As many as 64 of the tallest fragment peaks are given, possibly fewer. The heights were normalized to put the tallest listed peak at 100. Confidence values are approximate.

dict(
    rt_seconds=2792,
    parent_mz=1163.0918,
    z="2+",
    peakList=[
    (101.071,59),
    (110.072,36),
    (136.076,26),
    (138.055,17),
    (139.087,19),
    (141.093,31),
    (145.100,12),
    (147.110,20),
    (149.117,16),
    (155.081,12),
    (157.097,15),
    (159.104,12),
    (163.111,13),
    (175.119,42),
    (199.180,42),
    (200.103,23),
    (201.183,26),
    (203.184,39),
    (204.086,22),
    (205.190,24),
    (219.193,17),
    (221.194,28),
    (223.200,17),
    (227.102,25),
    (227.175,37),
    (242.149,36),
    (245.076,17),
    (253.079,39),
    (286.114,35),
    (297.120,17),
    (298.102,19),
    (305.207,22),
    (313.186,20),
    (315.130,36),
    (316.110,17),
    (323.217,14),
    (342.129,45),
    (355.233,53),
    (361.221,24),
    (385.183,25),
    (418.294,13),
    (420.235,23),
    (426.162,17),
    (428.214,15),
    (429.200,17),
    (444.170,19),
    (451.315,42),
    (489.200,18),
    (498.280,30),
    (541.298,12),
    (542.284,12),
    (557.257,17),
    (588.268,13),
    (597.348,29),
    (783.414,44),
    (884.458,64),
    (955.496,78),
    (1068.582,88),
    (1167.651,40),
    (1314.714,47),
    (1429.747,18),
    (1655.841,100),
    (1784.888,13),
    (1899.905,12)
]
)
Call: ILQADEPEDFVLATGEVHSVR
Confidence: 99%
Mods: none | Theoretical neutral mass: 2324.1648 Da | Precursor error: +1.8 ppm | Intensity explained: 61% | Source protein: GDP-mannose 4,6-dehydratase (C7M84_015328, A0A3R7M410) | Observed mass: 2324.169 Da | Residues whose order the peaks leave open: P7-E8, G15-E16, S19-V20
Annotation:
175.119	y1
361.221	y3
498.280	y4
597.348	y5
783.414	y7
884.458	y8
955.496	y9
1068.582	y10
1167.651	y11
1314.714	y12
1429.747	y13
1655.841	y15
1784.888	y16
1899.905	y17
227.175	b2
355.233	b3
541.298	b5
199.180	a2
200.103	internal QA
227.102	internal EP
242.149	internal LQ
245.076	internal DE
313.186	internal LQA
315.130	internal QAD
342.129	internal DEP
428.214	internal LQAD
489.200	internal PEDF
588.268	internal PEDFV
101.071	Q immonium
110.072	H immonium

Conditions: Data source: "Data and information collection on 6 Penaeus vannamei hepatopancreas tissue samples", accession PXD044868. This sample is of Penaeus vannamei origin. Peptides were produced with trypsin as the protease. The experiment used Q Exactive HF as its mass spectrometer.